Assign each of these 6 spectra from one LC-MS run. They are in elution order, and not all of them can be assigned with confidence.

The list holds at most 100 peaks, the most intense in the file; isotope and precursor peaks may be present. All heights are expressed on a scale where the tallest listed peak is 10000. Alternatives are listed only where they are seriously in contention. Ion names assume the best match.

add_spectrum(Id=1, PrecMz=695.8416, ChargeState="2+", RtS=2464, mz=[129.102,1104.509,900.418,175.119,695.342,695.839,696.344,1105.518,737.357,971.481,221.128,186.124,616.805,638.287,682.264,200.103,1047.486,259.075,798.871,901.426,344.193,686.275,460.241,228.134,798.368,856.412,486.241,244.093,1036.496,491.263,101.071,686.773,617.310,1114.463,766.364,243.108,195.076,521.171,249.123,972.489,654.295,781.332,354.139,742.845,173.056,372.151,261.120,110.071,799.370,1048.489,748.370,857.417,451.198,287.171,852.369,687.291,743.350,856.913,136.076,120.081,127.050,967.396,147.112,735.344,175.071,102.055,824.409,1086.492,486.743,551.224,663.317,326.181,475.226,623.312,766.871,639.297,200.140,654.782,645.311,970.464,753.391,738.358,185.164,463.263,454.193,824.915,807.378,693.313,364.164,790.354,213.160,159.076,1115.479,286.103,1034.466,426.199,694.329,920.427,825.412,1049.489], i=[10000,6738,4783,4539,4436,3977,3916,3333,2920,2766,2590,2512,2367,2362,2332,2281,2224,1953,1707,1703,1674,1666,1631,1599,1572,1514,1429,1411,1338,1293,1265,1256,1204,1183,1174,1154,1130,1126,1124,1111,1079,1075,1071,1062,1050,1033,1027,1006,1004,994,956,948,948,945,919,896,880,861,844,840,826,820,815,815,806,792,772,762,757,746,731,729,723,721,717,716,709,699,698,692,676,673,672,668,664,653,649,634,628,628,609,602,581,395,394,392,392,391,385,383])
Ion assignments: nothing assigned
Best match: unassigned

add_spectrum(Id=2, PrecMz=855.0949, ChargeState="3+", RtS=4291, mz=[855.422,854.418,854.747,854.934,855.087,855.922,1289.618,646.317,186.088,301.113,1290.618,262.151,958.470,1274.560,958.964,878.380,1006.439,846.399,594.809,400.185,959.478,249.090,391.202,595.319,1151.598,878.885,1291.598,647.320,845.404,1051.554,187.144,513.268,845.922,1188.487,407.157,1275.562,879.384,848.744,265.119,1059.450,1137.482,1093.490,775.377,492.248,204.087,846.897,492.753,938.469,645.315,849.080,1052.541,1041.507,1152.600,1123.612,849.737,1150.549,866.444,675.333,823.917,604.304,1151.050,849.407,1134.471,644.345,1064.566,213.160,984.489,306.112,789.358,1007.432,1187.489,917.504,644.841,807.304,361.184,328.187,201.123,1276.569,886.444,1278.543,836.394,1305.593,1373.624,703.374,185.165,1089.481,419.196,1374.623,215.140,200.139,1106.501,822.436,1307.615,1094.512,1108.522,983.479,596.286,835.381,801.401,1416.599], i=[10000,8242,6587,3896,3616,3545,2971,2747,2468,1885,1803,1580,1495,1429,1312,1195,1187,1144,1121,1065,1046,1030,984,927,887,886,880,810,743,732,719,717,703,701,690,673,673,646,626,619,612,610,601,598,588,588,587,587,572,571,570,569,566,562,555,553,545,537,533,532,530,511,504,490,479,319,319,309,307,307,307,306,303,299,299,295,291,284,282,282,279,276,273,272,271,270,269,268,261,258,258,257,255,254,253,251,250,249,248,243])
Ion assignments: 855.422 (parent^3+ 3rd isotope); 854.418 (parent^3+); 854.747 (parent^3+ isotope); 855.087 (parent^3+ 2nd isotope); 646.317 (y6); 262.151 (y2); 958.470 (b16^2+); 1274.560 (y12); 958.964 (b16^2+ isotope); 594.809 (b9^2+); 647.320 (y6 isotope); 1051.554 (b8); 1275.562 (y12 isotope); 848.744 (parent-NH3^3+); 938.469 (b7); 849.080 (parent-NH3^3+ isotope); 849.737 (parent-NH3^3+ 3rd isotope); 1150.549 (b20^2+); 1151.050 (b20^2+ isotope); 849.407 (parent-NH3^3+ 2nd isotope); 644.345 (b10^2+); 1276.569 (y12 2nd isotope); 1373.624 (y13); 1089.481 (y10); 1374.623 (y13 isotope); 983.479 (y18^2+); 596.286 (b4); 801.401 (b13^2+)
Best match: YRFETLQLHVGQEQADPATDSR as its M+2 isotope (probable)
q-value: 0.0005

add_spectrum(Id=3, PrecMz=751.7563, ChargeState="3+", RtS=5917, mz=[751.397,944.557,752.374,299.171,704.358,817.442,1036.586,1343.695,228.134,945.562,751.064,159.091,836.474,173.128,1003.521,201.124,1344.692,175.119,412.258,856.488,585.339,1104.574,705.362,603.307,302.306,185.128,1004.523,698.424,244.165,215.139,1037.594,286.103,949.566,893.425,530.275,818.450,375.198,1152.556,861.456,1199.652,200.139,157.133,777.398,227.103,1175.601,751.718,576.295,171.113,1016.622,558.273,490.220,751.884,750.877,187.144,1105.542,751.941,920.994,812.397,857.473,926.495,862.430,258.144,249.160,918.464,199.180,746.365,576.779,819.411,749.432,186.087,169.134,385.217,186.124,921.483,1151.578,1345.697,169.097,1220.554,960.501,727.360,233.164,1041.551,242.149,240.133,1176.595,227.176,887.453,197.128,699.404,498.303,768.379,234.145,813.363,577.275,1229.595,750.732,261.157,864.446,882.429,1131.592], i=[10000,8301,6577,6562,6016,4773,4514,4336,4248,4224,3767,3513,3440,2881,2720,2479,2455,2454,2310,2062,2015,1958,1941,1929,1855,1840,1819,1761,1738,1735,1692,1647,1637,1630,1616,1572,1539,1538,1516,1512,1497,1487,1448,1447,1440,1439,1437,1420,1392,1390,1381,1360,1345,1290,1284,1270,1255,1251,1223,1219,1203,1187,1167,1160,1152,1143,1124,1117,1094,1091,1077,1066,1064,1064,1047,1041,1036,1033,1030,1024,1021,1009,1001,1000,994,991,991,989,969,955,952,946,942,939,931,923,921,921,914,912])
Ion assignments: 299.171 (b3); 704.358 (y6); 817.442 (y7); 1343.695 (y12); 228.134 (b2); 159.091 (Imm-W); 1003.521 (y8); 1344.692 (y12 isotope); 175.119 (y1); 412.258 (b4); 1104.574 (y9); 705.362 (y6 isotope); 603.307 (y5); 1004.523 (y8 isotope); 818.450 (y7 isotope); 375.198 (y3); 200.139 (a2); 1175.601 (y10); 490.220 (y4); 920.994 (y17^2+); 385.217 (internal AGKQ); 1345.697 (y12 2nd isotope); 242.149 (internal IAG); 240.133 (internal PAA); 1176.595 (y10 isotope); 1229.595 (y11-NH3); 864.446 (y16^2+)
Best match: INAIIAGKQPAATWLTLDEAR as its M+1 isotope (secure)
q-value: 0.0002

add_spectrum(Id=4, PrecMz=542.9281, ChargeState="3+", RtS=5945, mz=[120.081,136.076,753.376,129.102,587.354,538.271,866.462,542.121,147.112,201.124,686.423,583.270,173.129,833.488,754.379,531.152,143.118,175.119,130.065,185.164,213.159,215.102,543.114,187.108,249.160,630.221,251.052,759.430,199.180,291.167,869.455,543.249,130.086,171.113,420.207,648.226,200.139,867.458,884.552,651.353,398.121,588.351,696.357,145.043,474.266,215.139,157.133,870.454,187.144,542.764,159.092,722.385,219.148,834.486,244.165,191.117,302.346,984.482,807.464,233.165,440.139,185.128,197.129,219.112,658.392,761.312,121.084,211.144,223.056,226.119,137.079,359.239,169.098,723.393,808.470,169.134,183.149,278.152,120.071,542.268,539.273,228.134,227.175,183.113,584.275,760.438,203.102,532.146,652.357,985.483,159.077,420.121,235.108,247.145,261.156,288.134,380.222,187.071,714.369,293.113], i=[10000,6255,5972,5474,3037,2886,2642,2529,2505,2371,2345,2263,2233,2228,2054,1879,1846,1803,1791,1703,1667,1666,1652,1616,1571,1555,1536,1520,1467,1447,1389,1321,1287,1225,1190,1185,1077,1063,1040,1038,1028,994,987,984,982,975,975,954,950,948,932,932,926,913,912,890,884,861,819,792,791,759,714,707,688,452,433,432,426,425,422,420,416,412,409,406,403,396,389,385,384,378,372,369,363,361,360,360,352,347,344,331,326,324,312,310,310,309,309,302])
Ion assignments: 136.076 (Imm-Y); 753.376 (y7); 129.102 (y1-H2O); 866.462 (y8); 147.112 (y1); 583.270 (y5); 754.379 (y7 isotope); 531.152 (b5-H2O); 630.221 (b6-H2O); 291.167 (y3); 130.086 (y1-NH3); 420.207 (y4); 648.226 (b6); 867.458 (y8 isotope); 696.357 (y6); 761.312 (b7); 137.079 (Imm-Y isotope); 584.275 (y5 isotope)
Best match: ESGC(cam)N(deam)VIIGLYEGSK (secure)
Precursor error: +1.1 ppm
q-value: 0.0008

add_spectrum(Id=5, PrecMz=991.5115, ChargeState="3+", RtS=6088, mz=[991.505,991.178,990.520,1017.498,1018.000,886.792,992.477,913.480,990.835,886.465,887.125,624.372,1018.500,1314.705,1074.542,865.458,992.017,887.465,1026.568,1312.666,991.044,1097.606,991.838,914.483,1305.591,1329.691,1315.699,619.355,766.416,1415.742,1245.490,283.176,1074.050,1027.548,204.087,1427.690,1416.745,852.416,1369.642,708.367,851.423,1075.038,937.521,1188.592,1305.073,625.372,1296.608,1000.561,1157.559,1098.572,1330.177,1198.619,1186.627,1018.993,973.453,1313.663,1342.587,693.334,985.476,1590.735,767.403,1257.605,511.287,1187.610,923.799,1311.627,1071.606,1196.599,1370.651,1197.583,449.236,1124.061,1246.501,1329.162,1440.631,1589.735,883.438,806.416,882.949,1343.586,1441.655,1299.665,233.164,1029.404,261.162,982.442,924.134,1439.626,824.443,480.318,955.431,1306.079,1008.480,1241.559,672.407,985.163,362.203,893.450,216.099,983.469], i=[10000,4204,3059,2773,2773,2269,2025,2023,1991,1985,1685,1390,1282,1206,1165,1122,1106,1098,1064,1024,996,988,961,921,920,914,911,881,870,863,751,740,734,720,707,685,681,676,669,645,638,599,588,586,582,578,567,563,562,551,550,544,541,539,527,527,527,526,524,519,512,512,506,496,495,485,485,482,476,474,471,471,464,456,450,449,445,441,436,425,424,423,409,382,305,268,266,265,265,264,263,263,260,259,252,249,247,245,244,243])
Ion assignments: 991.505 (parent^3+ 2nd isotope); 991.178 (parent^3+ isotope); 1017.498 (y19^2+); 1018.000 (y19^2+ isotope); 990.835 (parent^3+); 624.372 (internal PGKEVL); 1018.500 (y19^2+ 2nd isotope); 1314.705 (y13); 991.838 (parent^3+ 3rd isotope); 1315.699 (y13 isotope); 1415.742 (y14); 283.176 (internal PGK); 1074.050 (y20^2+); 1416.745 (y14 isotope); 708.367 (y14^2+); 937.521 (b9); 625.372 (internal PGKEVL isotope); 1000.561 (y9); 1186.627 (y11); 1018.993 (y19^2+ 3rd isotope); 511.287 (internal PGKEV); 1071.606 (y10); 1329.162 (y25^2+); 882.949 (y16^2+); 824.443 (b8); 1008.480 (y19-H2O^2+); 672.407 (y6)
Best match: ALEPGKEVLPGDYWTGADAAEKEIIAAR as its M+2 isotope (probable)
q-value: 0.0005

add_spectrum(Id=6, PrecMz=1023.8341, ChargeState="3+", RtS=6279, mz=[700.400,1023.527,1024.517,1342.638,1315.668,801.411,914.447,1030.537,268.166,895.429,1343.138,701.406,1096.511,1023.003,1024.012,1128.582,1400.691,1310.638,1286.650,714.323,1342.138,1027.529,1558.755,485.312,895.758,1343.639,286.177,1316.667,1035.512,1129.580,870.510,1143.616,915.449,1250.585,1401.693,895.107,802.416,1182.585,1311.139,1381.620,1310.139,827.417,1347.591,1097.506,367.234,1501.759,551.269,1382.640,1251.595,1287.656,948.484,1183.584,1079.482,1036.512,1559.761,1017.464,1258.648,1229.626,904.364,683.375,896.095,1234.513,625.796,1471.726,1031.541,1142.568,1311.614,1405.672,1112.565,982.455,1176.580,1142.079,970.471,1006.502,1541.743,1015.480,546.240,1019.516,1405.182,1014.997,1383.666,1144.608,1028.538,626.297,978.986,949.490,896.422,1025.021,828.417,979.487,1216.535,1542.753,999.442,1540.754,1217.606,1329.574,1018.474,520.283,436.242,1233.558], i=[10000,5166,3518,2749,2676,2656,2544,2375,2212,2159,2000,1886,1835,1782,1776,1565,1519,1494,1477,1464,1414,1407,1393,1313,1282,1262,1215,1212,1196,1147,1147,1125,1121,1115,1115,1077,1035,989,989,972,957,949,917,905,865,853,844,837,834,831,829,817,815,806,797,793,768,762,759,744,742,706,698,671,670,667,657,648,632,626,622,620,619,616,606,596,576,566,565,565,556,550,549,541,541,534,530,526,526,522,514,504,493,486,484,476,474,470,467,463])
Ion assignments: 1342.638 (y23^2+ isotope); 268.166 (b3-H2O); 1343.138 (y23^2+ 2nd isotope); 1310.638 (y23-CH4SO^2+ isotope); 1342.138 (y23^2+); 485.312 (y5); 1343.639 (y23^2+ 3rd isotope); 286.177 (b3); 1311.139 (y23-CH4SO^2+ 2nd isotope); 1310.139 (y23-CH4SO^2+); 367.234 (b4-H2O); 1176.580 (y20^2+)
Best match: VVSVPSM(ox)EWFEEQDAEYKEAVLPAAVK as its M+2 isotope (favoured) or VVSVPSM(ox)EWFEEQ(deam)DAEYKEAVLPAAVK as its M+1 isotope (outside chance)

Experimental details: The peptides result from digestion with trypsin.